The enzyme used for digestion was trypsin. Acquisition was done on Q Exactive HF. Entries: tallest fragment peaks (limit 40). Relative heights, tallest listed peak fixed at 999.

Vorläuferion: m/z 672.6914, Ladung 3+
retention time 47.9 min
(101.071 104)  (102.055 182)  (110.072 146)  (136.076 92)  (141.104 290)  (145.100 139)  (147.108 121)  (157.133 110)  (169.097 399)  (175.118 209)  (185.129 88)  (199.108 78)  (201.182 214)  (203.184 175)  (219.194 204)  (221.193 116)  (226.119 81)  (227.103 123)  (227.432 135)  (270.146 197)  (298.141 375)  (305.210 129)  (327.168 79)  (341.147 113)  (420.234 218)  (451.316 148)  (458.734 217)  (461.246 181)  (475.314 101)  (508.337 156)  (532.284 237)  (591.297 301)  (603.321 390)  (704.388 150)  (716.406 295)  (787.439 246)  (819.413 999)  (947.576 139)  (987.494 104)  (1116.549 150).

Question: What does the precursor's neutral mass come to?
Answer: Take the m/z, subtract 1.00728, multiply what remains by 3, and you get 2015.052 Da.

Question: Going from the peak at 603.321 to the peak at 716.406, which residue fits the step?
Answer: Difference 113.085, in line with leucine or isoleucine (L/I) (residue mass 113.084).

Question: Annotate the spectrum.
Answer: imm(Q) = 101.071 | imm(E) = 102.055 | PA-CO internal = 141.104 | LA-CO internal = 157.133 | PA internal = 169.097 | y1+ = 175.118 | LA internal = 185.129 | PAE internal = 298.141 | whole tag = 305.210 | b1+ = 420.234 | y4+ = 461.246 | y5+ = 532.284 | b3+ = 591.297 | y6+ = 603.321 | b4+ = 704.388 | y7+ = 716.406 | y8+ = 787.439 | b5+ = 819.413 | b7+ = 987.494 | b8+ = 1116.549

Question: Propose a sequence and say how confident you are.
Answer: [iTRAQ8plex]-DGNLDPAELAIAASAQR (99%)

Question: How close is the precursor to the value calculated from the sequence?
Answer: Calculation gives m/z 672.6936, hence an error of -3.3 ppm.

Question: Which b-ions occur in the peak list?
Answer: b1, b3, b4, b5, b7 and b8.